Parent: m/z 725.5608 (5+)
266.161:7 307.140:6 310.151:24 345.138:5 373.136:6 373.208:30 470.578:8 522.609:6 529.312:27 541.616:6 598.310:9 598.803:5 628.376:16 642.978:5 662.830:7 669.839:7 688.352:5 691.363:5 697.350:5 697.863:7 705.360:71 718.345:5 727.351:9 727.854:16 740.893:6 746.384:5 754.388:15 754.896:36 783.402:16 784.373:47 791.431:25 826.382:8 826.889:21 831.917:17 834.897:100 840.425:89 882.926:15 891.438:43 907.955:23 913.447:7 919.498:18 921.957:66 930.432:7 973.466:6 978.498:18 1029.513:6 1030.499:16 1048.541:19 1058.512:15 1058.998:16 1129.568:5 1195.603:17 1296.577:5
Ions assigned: 373.21 y3 +PEK; 529.31 y4 +R; 628.38 y5 +V; 919.50 y7 +QY; 1048.54 y8 +E; 1195.60 y9 +F; 598.31 y9^2; 662.83 y10^2 +E; 727.35 y11^2 +E; 784.37 y12^2 +N; 834.90 y13^2 +T; 891.44 y14^2 +L; 1058.51 y18^2; 310.15 b3 +TAH; 669.84 b12^2; 705.36 b13^2 +A; 470.58 b13^3; 754.90 b14^2 +V; 783.40 b15^2 +G; 522.61 b15^3; 541.62 b16^3 +G; 840.43 b17^2 +G; 921.96 b18^2 +Y; 978.50 b19^2 +L; 718.35 y11-H2O^2; 826.38 y13-NH3^2; 882.93 y14-NH3^2; 746.38 b14-NH3^2; 831.92 b17-NH3^2; 913.45 b18-NH3^2; 266.16 int HK; 345.14 int TNE; 373.14 int NEE
Sequence: TAHKNGTTLREEAVGGGYLTNEEFEQYVRPEK [99%]
Error: +0.7 ppm; Bonds covered: 18 of 31; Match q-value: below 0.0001; Source protein: Fumarate hydratase class II (fumC, Q9A6I5); Position in protein: 427-458; Taxon: Caulobacter vibrioides; Precursor neutral mass: 3622.768 Da

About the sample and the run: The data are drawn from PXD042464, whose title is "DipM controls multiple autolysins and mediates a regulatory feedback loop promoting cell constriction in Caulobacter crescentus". organism=Caulobacter vibrioides. Sample details: strain: NA1000 derivative; material: cells; extract: anti-FLAG co-immunoprecipitation after formaldehyde crosslinking. Digestion enzyme: trypsin. Mass spectrometer: Q Exactive Plus. Fragmentation method: HCD.